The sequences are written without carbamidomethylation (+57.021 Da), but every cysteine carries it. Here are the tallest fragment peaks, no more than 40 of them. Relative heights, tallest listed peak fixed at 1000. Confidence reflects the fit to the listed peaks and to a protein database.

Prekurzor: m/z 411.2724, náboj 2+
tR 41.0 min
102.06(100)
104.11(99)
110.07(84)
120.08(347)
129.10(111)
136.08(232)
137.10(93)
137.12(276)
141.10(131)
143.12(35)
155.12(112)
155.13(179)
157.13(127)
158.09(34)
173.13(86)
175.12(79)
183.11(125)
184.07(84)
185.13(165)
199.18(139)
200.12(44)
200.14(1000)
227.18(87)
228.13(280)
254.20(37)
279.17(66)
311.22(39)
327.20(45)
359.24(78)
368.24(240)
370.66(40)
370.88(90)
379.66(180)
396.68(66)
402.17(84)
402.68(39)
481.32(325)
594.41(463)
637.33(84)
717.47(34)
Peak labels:
137.12: y1-H2O
155.13: y1
199.18: internal-II-CO
200.14: a2
227.18: internal-II
228.13: b2
254.20: y2
311.22: y3
327.20: internal-LGGV
368.24: y4
481.32: y5
594.41: y6
Potential peptides:
* NIILGGVK(+8), 99%
Chemical formula: C31[13C]6H68N8[15N]2O10; Theoretical neutral mass: 820.5262 Da; Share of listed intensity explained: 52%; Cleavages seen: 6 of 7; Protein match: Ubiquitin-like modifier-activating enzyme 1 (UBA1, P22314); Protein positions: 90-97; Observed mass: 820.530 Da

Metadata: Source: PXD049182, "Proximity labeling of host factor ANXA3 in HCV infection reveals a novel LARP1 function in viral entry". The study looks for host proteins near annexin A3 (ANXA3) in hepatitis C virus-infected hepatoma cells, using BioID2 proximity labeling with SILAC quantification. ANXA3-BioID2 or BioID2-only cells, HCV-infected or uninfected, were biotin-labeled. Sample conditions: organism: Homo sapiens; hepatitis C virus; strain: Huh7.5; material: cell lysate streptavidin pull-down; extract: biotinylated proteins, streptavidin enrichment, in-gel trypsin digest. Proteolysis was carried out with trypsin. MS2 spectra: HCD, acquired on Q Exactive.